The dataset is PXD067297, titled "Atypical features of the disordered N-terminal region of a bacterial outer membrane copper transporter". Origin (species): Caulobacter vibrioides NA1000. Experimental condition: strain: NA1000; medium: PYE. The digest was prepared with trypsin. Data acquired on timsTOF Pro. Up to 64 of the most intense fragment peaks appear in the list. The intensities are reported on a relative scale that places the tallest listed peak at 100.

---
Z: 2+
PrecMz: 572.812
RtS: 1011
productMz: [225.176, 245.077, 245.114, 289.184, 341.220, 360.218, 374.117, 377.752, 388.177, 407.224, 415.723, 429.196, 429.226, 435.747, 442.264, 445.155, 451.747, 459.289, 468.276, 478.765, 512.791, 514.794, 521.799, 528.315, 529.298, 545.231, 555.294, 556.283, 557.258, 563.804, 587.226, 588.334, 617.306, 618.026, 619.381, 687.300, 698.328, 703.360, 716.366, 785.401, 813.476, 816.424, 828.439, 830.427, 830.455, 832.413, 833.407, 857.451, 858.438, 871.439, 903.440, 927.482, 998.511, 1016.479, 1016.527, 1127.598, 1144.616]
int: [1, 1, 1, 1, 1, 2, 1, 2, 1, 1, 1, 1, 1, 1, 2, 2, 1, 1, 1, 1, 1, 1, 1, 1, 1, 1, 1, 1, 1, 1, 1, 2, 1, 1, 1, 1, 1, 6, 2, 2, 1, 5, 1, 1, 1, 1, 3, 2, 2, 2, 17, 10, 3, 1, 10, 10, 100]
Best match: KLAEDQ[Deamidated]VAAAK (0.99)
Explained intensity: 71%
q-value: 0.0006
Protein match: PHB granule-associated protein, phasin2 (CCNA_02242, A0A0H3CBK2)
Residues: 71-81
Observed mass: 1143.609 Da
Residues whose order the peaks leave open: none
Fragment assignments:
p: 1144.62
y9: 903.44
y10: 1016.53
b9: 927.48
y7: 703.36
b10: 998.51
internal AEDQ[Deamidated]: 445.16
y4: 360.22
b4: 442.26
b7: 785.40
y6: 588.33
internal LAED: 429.20
p-H2O++: 563.80
y5: 459.29
y8: 832.41
internal EDQ[Deamidated]: 374.12
y3: 289.18